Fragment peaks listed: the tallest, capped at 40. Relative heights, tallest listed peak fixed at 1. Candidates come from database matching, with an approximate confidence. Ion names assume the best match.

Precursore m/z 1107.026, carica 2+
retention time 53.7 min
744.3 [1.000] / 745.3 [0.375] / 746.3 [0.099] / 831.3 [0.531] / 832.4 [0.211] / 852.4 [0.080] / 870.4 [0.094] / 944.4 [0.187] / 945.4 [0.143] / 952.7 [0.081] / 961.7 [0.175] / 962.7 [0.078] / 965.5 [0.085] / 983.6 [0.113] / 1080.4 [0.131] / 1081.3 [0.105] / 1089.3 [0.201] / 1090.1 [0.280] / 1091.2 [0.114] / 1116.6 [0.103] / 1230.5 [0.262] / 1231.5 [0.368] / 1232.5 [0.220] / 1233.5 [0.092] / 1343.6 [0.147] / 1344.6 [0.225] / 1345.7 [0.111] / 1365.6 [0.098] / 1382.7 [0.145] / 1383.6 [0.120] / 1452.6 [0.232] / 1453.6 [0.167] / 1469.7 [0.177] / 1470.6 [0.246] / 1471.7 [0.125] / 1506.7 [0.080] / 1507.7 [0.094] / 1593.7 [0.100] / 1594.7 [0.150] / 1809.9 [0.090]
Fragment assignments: 744.3 y6 | 831.3 y7 | 944.4 y8 | 1116.6 y10 | 1230.5 y11 | 1343.6 y12 | 1506.7 y13 | 1593.7 y14 | 961.7 y17++ | 870.4 b7 | 983.6 b8 | 1382.7 b12 | 1469.7 b13 | 1809.9 b16 | 852.4 b7-H2O | 965.5 b8-H2O | 1080.4 b9-NH3 | 1365.6 b12-NH3 | 1452.6 b13-NH3 | 745.3 y6 isotope | 832.4 y7 isotope | 945.4 y8 isotope | 1081.3 b9-NH3 isotope | 1383.6 b12 isotope | 1453.6 b13-NH3 isotope | 1507.7 y13 isotope
Top hit: YQLSQSYLNGDLSPENQEK
Estimated probability: 99%
Not ruled out: none close
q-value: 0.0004

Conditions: Species in the dataset: Streptococcus agalactiae FSL S3-026 and Streptococcus dysgalactiae subsp. equisimilis SK1249. Proteins were cut into peptides with trypsin. Low-resolution MS/MS; allow 0.5 m/z on fragment masses.